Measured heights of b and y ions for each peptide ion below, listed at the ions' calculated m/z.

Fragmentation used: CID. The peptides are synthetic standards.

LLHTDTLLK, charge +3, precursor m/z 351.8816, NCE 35
147.113   6.0 = y1
182.621   3.0 = b3 2+
187.144   2.0 = y3 2+
227.175   2.0 = b2
233.145   4.0 = b4 2+
237.668   2.0 = y4 2+
260.197   13.0 = y2
290.658   12.0 = b5 2+
341.182   5.0 = b6 2+
345.705   100.0 = y6 2+
364.234   3.0 = b3
373.281   10.0 = y3
397.724   4.0 = b7 2+
414.235   18.0 = y7 2+
454.266   3.0 = b8 2+
470.777   62.0 = y8 2+
474.329   25.0 = y4
580.309   2.0 = b5
589.356   10.0 = y5
681.357   5.0 = b6
690.403   4.0 = y6
794.441   2.0 = b7

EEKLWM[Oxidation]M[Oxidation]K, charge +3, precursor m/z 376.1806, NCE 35
147.113   2.6 = y1
221.095   5.3 = y3 2+
294.148   18.4 = y2
314.135   38.2 = y4 2+
370.677   100.0 = y5 2+
434.725   23.7 = y6 2+
441.184   86.9 = y3
490.714   3.9 = b7 2+
499.246   3.9 = y7 2+
500.271   1.3 = b4
627.263   14.5 = y4
686.351   2.6 = b5

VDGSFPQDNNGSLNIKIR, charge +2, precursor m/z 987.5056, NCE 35
416.298   5.4 = y3
529.382   2.7 = y4
643.425   5.4 = y5
734.897   67.6 = y13 2+
756.509   5.4 = y6
808.431   16.2 = y14 2+
843.541   8.1 = y7
846.363   10.8 = b8
851.947   2.7 = y15 2+
880.458   100.0 = y16 2+
900.562   16.2 = y8
937.971   8.1 = y17 2+
960.406   10.8 = b9
1014.605   8.1 = y9
1128.648   35.1 = y10
1243.675   10.8 = y11
1371.734   2.7 = y12
1468.787   29.7 = y13

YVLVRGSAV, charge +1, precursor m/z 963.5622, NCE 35
376.223   23.0 = b3
475.292   15.0 = b4
489.278   10.0 = y5
588.346   9.0 = y6
631.393   100.0 = b5
688.414   13.0 = b6
701.430   11.0 = y7
775.446   16.0 = b7
800.499   9.0 = y8
846.483   56.0 = b8

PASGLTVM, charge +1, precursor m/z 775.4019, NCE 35
256.129   4.3 = b3
313.151   8.5 = b4
350.174   2.1 = y3
426.235   51.1 = b5
527.282   51.1 = b6
607.312   12.8 = y6
626.351   100.0 = b7
678.349   4.3 = y7

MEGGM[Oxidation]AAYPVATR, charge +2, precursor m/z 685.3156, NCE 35
261.090   3.0 = b2
276.167   3.0 = y2
318.112   2.0 = b3
347.204   9.0 = y3
375.133   3.0 = b4
446.272   4.0 = y4
498.253   2.0 = y9 2+
522.169   7.0 = b5
543.325   100.0 = y5
555.274   8.0 = y11 2+
593.206   9.0 = b6
619.795   9.0 = y12 2+
664.243   25.0 = b7
706.388   62.0 = y6
777.425   31.0 = y7
827.306   37.0 = b8
848.462   27.0 = y8
924.359   3.0 = b9
995.498   6.0 = y9
1023.427   6.0 = b10
1052.519   4.0 = y10
1094.464   4.0 = b11
1109.541   19.0 = y11
1195.512   3.0 = b12
1238.583   2.0 = y12

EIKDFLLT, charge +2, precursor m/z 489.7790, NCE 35
233.150   39.1 = y2
243.134   6.5 = b2
346.234   4.3 = y3
371.229   2.2 = b3
373.708   4.3 = b6 2+
430.250   100.0 = b7 2+
608.329   2.2 = y5
633.324   2.2 = b5
736.424   19.6 = y6
746.408   32.6 = b6
859.492   71.7 = b7

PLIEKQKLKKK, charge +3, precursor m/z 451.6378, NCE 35
147.113   3.7 = y1
211.144   25.9 = b2
275.208   3.7 = y2
324.228   5.6 = b3
386.774   3.7 = y6 2+
403.303   11.1 = y3
419.263   11.1 = b7 2+
475.805   3.7 = b8 2+
515.343   14.8 = y8 2+
516.387   9.3 = y4
539.853   13.0 = b9 2+
571.885   100.0 = y9 2+
581.366   5.6 = b5
603.900   38.9 = b10 2+
628.427   57.4 = y10 2+
644.482   3.7 = y5
772.540   1.9 = y6
950.603   1.9 = b8

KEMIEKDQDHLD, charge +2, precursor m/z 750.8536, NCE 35
258.145   4.0 = b2
371.654   4.0 = y6 2+
384.188   10.0 = y3
389.185   3.0 = b3
499.215   3.0 = y4
500.223   3.0 = y8 2+
501.750   1.0 = b8 2+
502.269   6.0 = b4
622.285   8.0 = y10 2+
627.273   34.0 = y5
631.312   9.0 = b5
684.335   100.0 = b11 2+
686.806   20.0 = y11 2+
742.300   55.0 = y6
759.407   4.0 = b6
870.395   15.0 = y7
874.434   12.0 = b7
999.438   17.0 = y8
1002.492   4.0 = b8
1112.522   9.0 = y9
1117.519   20.0 = b9
1243.562   12.0 = y10
1254.578   2.0 = b10
1372.605   4.0 = y11

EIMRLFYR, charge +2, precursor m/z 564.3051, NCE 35
175.119   10.0 = y1
243.134   3.3 = b2
322.183   1.1 = b5 2+
338.182   11.1 = y2
377.722   4.4 = y5 2+
443.242   7.8 = y6 2+
485.251   23.3 = y3
499.784   100.0 = y7 2+
530.276   10.0 = b4
598.335   32.2 = y4
643.360   4.4 = b5
790.428   16.7 = b6
953.491   33.3 = b7

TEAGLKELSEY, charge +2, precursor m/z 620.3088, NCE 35
182.081   15.0 = y1
231.098   37.0 = b2
302.135   13.0 = b3
311.124   10.0 = y2
359.156   5.0 = b4
365.193   2.0 = b7 2+
398.156   34.0 = y3
421.735   1.0 = b8 2+
441.234   2.0 = y7 2+
465.251   3.0 = b9 2+
472.240   29.0 = b5
505.264   8.0 = y9 2+
511.240   6.0 = y4
529.772   74.0 = b10 2+
569.785   4.0 = y10 2+
600.335   9.0 = b6
640.282   8.0 = y5
729.378   12.0 = b7
768.377   62.0 = y6
842.462   95.0 = b8
881.461   12.0 = y7
929.494   52.0 = b9
938.483   34.0 = y8
1009.520   100.0 = y9
1058.536   91.0 = b10

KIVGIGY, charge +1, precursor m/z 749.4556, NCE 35
239.103   3.0 = y2
242.186   1.0 = b2
341.255   12.0 = b3
352.187   5.0 = y3
398.276   8.0 = b4
409.208   3.0 = y4
508.277   27.0 = y5
511.360   100.0 = b5
568.382   45.0 = b6
621.361   10.0 = y6